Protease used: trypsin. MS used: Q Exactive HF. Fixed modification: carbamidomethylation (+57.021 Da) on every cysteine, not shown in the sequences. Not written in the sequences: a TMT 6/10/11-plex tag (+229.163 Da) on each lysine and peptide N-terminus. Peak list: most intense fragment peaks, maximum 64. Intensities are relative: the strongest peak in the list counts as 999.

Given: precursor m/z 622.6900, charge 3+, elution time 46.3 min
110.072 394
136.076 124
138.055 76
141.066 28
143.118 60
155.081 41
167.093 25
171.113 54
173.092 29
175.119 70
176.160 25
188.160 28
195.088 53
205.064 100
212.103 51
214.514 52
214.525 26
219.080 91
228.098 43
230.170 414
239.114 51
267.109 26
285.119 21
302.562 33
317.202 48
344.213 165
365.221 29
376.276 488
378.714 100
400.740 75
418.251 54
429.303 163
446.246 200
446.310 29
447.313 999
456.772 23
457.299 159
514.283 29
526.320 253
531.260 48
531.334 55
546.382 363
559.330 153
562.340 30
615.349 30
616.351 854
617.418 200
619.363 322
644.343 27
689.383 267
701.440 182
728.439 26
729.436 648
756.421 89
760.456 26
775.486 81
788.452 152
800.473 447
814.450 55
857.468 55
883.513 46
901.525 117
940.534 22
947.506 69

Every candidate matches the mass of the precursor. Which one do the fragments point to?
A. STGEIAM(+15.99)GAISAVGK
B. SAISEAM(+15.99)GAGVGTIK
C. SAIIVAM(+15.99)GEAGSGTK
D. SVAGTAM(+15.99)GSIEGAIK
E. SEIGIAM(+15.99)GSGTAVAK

Option E, SEIGIAM(+15.99)GSGTAVAK.

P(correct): 0.99
Marked peaks:
int(IG-28) 143.118
int(TA-18) 155.081
int(IG) 171.113
int(TA) 173.092
int(M(+15.99)G) 205.064
int(AM(+15.99)) 219.080
cleaved tag 230.170
b1 317.202
y1 376.276
a2 418.251
y2-18 429.303
b2 446.246
y2 447.313
a3 531.334
y3 546.382
b3 559.330
b4 616.351
y4 617.418
y5-17 701.440
b5 729.436
y6 775.486
b6 800.473
b7-64 883.513
y8-18 901.525
b8-64 940.534
b7 947.506